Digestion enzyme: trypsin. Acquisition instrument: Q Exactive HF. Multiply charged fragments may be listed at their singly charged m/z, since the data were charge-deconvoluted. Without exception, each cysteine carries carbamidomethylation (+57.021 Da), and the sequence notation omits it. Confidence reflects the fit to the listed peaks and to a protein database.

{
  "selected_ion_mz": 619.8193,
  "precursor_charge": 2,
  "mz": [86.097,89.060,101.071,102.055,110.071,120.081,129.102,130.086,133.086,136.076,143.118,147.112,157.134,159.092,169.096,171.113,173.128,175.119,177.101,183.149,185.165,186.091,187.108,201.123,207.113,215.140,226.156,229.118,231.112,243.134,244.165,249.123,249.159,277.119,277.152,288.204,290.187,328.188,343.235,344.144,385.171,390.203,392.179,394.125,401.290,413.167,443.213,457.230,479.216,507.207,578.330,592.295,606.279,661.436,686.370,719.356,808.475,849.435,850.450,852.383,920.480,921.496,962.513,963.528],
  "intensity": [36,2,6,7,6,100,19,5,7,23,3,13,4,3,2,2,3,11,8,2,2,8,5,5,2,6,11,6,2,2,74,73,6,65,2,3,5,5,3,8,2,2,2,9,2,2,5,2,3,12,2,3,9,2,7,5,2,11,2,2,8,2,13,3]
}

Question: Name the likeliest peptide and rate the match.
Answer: FELYDDLVPK
Estimated confidence: 99%
Alternatives: nothing close

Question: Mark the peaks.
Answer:
  147.112 y1
  244.165 y2
  343.235 y3
  686.370 y6
  849.435 y7
  962.513 y8
  277.119 b2
  390.203 b3
  129.102 y1-H2O
  130.086 y1-NH3
  226.156 y2-H2O
  249.123 a2
  201.123 internal-DL-CO
  215.140 internal-EL-CO
  229.118 internal-DL
  243.134 internal-EL
  249.159 internal-LY-CO
  277.152 internal-LY
  328.188 internal-DLV
  344.144 internal-DDL
  392.179 internal-LYD
  394.125 internal-YDD
  443.213 internal-DDLV
  507.207 internal-LYDD
  86.097 immonium L/I
  102.055 immonium E
  120.081 immonium F
  136.076 immonium Y

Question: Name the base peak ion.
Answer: m/z 120.081, ion immonium F, the immonium ion of phenylalanine.

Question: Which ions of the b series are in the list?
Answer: b2 and b3.